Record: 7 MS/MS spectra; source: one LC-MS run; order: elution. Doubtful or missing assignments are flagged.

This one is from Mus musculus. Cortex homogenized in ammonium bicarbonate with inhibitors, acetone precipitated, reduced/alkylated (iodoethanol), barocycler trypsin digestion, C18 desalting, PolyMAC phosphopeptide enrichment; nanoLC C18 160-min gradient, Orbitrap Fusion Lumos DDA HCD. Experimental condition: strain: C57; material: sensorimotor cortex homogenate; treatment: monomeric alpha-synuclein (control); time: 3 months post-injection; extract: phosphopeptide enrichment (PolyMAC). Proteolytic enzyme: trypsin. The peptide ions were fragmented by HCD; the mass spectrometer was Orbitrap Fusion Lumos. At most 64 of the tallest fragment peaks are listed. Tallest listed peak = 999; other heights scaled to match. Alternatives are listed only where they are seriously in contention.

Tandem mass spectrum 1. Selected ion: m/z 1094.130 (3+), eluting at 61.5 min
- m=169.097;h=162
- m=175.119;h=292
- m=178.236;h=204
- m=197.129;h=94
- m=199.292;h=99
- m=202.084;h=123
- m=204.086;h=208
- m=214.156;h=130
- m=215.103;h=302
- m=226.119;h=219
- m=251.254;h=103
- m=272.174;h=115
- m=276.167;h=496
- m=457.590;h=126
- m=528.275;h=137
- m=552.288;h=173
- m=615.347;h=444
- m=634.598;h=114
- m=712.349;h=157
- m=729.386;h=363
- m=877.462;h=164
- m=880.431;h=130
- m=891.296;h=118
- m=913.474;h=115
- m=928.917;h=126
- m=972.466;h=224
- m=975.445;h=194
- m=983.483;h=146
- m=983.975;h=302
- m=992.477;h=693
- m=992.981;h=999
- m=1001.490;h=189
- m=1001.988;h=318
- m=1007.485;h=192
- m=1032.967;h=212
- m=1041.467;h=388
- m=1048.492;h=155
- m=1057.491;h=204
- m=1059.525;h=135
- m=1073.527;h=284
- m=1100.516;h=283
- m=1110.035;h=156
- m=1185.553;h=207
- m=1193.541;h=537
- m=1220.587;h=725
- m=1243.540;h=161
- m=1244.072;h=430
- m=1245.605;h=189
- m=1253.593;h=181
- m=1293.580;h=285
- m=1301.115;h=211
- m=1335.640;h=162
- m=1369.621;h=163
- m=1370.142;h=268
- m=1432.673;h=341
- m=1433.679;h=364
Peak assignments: 175.119: y1 | 215.103: b2 | 226.119: PQ internal | 276.167: y2 | 615.347: y5 | 729.386: y6 | 928.917: y15^2+ | 972.466: y8 | 992.477: y17-98^2+ | 992.981: y17-98^2+ isotope | 1032.967: y17-17^2+ | 1041.467: y17^2+ | 1073.527: y9 | 1100.516: y19-98^2+ | 1193.541: y21-98^2+ | 1220.587: y10 | 1244.072: y22-98^2+ | 1335.640: y11 | 1432.673: y12 | 1433.679: y12 isotope
Candidate peptides:
  VDNS[+79.9663]SLTGESEPQTRS[+79.9663]PDFTNENPLETR (uncertain, 50%)
  VDNSS[+79.9663]LTGESEPQTRS[+79.9663]PDFTNENPLETR (outside chance, 35%)
  VDNS[+79.9663]SLTGESEPQT[+79.9663]RSPDFTNENPLETR (outside chance, 5%)
  VDNSS[+79.9663]LTGESEPQT[+79.9663]RSPDFTNENPLETR (outside chance, 5%)

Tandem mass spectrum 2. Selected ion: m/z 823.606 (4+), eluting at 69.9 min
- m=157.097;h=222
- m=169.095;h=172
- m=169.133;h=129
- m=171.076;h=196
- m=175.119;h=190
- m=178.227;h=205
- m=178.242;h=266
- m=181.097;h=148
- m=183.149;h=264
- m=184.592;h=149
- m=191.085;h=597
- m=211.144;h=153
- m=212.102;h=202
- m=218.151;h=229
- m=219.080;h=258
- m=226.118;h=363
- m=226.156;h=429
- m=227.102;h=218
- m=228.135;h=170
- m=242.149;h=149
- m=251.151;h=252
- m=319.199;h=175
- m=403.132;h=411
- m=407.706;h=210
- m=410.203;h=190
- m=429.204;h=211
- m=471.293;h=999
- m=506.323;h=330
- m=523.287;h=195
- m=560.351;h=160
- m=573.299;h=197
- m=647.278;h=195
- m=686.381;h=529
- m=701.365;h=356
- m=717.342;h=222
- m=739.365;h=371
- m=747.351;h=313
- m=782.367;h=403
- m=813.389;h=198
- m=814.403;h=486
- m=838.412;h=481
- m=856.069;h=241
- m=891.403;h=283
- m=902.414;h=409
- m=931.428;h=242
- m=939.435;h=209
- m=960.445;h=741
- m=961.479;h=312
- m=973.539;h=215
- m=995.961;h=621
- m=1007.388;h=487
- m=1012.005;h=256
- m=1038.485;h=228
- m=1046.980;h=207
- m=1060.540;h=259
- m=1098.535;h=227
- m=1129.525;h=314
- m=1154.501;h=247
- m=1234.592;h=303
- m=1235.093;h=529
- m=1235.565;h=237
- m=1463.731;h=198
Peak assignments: 191.085: a2 | 218.151: y2 | 219.080: b2 | 319.199: y3 | 403.132: b4-98 | 523.287: y5 | 647.278: PLS[+79.9663]PTA internal | 739.365: y7 | 838.412: y15^2+ | 856.069: y23^3+ | 902.414: y8 | 960.445: y17^2+ | 995.961: y18^2+ | 1129.525: y21-98^2+ | 1234.592: y23-98^2+ | 1235.093: y23-98^2+ isotope
Candidate peptides:
  SMS[+79.9663]DPKPLS[+79.9663]PTADESSRAPFQYSEGFTAK (favoured, 80%)
  S[+79.9663]MSDPKPLS[+79.9663]PTADESSRAPFQYSEGFTAK (outside chance, 10%)

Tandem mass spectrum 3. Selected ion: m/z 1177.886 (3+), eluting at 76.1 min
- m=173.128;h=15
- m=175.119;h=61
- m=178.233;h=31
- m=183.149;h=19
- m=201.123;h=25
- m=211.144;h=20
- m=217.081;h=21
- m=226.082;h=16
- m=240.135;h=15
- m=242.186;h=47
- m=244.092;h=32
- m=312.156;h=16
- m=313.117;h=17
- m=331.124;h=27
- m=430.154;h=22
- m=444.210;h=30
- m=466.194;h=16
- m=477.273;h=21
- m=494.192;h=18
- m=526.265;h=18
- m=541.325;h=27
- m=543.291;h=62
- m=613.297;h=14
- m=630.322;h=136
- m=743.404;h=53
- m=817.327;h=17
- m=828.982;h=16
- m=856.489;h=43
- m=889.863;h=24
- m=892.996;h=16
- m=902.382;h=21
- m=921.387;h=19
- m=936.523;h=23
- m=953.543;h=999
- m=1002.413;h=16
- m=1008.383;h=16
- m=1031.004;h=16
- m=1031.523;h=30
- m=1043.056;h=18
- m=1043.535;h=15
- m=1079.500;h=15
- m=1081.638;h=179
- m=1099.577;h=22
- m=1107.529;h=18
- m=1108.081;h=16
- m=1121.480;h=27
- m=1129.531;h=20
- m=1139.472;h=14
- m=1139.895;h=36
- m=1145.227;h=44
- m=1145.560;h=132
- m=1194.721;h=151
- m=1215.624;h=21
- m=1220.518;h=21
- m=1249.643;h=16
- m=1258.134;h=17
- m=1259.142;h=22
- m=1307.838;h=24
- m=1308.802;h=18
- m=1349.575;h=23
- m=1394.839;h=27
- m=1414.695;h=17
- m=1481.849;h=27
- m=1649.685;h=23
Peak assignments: 173.128: a2 | 175.119: y1 | 183.149: PL-28 internal | 201.123: b2 | 211.144: PL internal | 217.081: SE internal | 226.082: EN-18 internal | 240.135: PAA internal | 242.186: LK internal | 244.092: EN internal | 312.156: b3-18 | 313.117: SEN-18 internal | 331.124: SEN internal | 444.210: b4 | 477.273: y9^2+ | 494.192: SENY internal | 526.265: y5-17 | 541.325: y10^2+ | 543.291: y5 | 613.297: y6-17 | 630.322: y6 | 743.404: y7 | 856.489: y8 | 889.863: b16-98^2+ | 892.996: y17^2+ | 936.523: y9-17 | 953.543: y9 | 1043.056: y20^2+ | 1081.638: y10 | 1121.480: b10-98 | 1145.227: precursor-98^3+ | 1145.560: precursor-98^3+ isotope | 1194.721: y11 | 1258.134: y24^2+ | 1349.575: b12-98 | 1394.839: y13 | 1481.849: y14 | 1649.685: b15-98
Candidate peptides:
  ISENYS[+79.9663]DKSDVENADESSSSILKPLISPAAER (probable, 85%)
  ISENYSDKS[+79.9663]DVENADESSSSILKPLISPAAER (outside chance, 10%)

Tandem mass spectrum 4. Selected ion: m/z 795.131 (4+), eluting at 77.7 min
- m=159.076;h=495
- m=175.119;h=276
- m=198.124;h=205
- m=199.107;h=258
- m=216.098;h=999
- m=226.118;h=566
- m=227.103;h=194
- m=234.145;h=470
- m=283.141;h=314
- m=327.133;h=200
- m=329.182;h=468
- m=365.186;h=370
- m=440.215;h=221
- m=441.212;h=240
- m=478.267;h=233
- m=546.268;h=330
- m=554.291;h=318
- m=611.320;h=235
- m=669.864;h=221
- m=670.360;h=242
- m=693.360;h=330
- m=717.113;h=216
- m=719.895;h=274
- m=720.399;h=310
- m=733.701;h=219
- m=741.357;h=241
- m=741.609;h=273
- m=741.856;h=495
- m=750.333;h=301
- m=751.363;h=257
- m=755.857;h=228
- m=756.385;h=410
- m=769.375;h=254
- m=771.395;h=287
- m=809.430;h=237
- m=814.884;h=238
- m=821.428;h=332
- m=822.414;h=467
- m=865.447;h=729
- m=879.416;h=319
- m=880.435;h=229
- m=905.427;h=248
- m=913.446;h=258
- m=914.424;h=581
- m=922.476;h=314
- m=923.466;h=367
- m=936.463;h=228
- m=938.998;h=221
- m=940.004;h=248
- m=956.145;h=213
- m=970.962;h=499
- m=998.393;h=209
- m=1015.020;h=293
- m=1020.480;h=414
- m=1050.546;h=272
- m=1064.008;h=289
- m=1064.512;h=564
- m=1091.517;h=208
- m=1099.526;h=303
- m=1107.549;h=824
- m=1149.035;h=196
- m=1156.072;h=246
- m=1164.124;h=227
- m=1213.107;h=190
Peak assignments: 159.076: b2 | 198.124: PQ-28 internal | 216.098: b3 | 226.118: PQ internal | 234.145: y2 | 283.141: GPQ internal | 329.182: SQL internal | 365.186: y3 | 441.212: b5 | 478.267: y4 | 554.291: PQSQL internal | 693.360: y6 | 741.357: y26^4+ | 741.609: y26^4+ isotope | 741.856: y26^4+ 2nd isotope | 750.333: y13-98^2+ | 751.363: b8-18 | 769.375: b8 | 822.414: y7 | 865.447: b9-17 | 905.427: y8-18 | 914.424: y16-98^2+ | 923.466: y8 | 936.463: b10-17 | 970.962: y17-98^2+ | 1020.480: y18-98^2+ | 1064.008: y19-98^2+ | 1064.512: y19-98^2+ isotope | 1099.526: y20-98^2+ | 1107.549: y10 | 1156.072: y21-98^2+
Candidate peptides:
  SAGPQSQLLASVIAEKS[+79.9663]RS[+79.9663]PSTESQLMSK (favoured, 80%)
  SAGPQSQLLASVIAEKSRS[+79.9663]PS[+79.9663]TESQLMSK (outside chance, 10%)

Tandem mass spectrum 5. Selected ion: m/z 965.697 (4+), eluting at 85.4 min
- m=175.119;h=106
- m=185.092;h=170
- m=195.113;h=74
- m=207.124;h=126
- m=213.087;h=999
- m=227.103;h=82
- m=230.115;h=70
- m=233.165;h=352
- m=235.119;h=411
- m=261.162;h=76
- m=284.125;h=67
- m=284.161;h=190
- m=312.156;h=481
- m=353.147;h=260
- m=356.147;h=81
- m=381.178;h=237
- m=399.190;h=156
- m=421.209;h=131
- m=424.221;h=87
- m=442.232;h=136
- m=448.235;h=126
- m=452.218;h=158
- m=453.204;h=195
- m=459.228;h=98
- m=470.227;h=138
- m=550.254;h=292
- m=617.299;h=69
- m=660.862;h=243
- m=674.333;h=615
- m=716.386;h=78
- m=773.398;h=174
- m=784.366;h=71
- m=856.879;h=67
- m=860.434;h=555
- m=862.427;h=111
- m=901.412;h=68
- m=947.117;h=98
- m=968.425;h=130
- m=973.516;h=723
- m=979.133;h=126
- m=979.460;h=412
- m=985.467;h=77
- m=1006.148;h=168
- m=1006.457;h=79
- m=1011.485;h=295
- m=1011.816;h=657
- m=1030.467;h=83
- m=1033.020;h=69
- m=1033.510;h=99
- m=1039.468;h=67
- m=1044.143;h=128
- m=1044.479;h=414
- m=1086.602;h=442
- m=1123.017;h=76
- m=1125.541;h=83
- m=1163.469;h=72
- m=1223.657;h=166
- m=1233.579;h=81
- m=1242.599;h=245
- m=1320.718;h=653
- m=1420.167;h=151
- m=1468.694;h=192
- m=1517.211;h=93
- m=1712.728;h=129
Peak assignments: 175.119: y1 | 233.165: a2 | 261.162: b2 | 284.161: SVP internal | 312.156: PDV internal | 356.147: PEE internal | 421.209: PPPE internal | 448.235: y3 | 550.254: PPPEE internal | 660.862: y11^2+ | 674.333: y5 | 716.386: y12-17^2+ | 773.398: y6 | 860.434: y7 | 973.516: y8 | 1033.020: y20^2+ | 1086.602: y9 | 1125.541: y22-17^2+ | 1223.657: y10 | 1242.599: y24-17^2+ | 1320.718: y11 | 1420.167: y27-17^2+ | 1468.694: y28-17^2+ | 1517.211: y29-17^2+
Candidate peptides:
  FLPDVS[+79.9663]APPPEEPHSDSEGAGSGAQPHLLSVPELC[+57.0215]R (uncertain, 60%)
  FLPDVSAPPPEEPHS[+79.9663]DSEGAGSGAQPHLLSVPELC[+57.0215]R (outside chance, 15%)
  FLPDVSAPPPEEPHSDSEGAGS[+79.9663]GAQPHLLSVPELC[+57.0215]R (outside chance, 5%)
  FLPDVSAPPPEEPHSDS[+79.9663]EGAGSGAQPHLLSVPELC[+57.0215]R (outside chance, 5%)

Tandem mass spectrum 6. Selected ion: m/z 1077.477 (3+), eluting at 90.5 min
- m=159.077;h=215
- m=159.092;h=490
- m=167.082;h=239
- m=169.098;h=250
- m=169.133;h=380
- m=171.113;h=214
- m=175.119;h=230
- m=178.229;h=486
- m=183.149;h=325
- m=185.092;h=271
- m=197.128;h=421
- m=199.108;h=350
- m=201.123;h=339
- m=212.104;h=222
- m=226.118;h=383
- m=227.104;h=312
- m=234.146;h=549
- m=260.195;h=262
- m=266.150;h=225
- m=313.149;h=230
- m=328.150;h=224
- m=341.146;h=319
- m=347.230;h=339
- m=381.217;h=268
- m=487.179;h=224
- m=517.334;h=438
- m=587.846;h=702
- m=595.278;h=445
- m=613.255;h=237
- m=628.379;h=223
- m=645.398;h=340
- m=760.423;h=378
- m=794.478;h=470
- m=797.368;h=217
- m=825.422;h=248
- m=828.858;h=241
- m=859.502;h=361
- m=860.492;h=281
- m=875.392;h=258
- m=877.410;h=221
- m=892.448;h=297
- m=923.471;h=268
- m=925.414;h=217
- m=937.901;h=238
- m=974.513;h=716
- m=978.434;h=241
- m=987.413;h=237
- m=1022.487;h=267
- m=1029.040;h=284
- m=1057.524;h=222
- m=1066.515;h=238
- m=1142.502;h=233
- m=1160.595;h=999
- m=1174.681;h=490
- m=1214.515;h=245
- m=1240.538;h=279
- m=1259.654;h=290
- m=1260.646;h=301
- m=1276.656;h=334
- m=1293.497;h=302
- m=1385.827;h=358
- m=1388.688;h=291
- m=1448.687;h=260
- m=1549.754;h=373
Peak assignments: 159.092: imm W | 234.146: y2 | 347.230: y3 | 487.179: b6-18 | 517.334: y5 | 645.398: y6 | 760.423: y7 | 859.502: y8 | 974.513: y9 | 1160.595: y10 | 1259.654: y11 | 1293.497: b12 | 1388.688: y12
Candidate peptides:
  SSGDGTEWDKDDLS[+79.9663]PTAEVWDVDQGLISK (favoured, 75%)

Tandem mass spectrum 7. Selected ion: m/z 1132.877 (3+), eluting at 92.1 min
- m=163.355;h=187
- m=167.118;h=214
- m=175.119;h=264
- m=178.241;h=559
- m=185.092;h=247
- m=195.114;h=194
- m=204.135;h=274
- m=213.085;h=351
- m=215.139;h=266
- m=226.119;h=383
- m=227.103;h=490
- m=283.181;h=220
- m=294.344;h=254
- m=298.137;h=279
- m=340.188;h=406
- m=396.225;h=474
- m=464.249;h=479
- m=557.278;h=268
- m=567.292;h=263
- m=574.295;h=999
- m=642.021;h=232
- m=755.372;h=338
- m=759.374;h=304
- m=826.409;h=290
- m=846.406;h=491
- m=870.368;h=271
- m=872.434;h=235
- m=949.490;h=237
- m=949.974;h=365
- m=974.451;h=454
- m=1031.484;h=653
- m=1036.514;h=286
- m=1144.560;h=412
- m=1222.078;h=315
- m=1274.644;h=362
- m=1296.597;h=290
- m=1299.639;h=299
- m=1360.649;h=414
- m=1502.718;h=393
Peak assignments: 175.119: y1 | 396.225: PGLQ internal | 574.295: y5 | 759.374: y7 | 846.406: y8 | 872.434: y17^2+ | 1031.484: y10 | 1144.560: y11 | 1360.649: y13 | 1502.718: y15
Candidate peptides:
  SSSLNS[+79.9663]TDSGSGLLLPGLQAASELGQSGQPSSQR (outside chance, 20%)
  SSS[+79.9663]LNSTDSGSGLLLPGLQAASELGQSGQPSSQR (outside chance, 15%)
  SS[+79.9663]SLNSTDSGSGLLLPGLQAASELGQSGQPSSQR (outside chance, 15%)
  SSSLNSTDS[+79.9663]GSGLLLPGLQAASELGQSGQPSSQR (outside chance, 10%)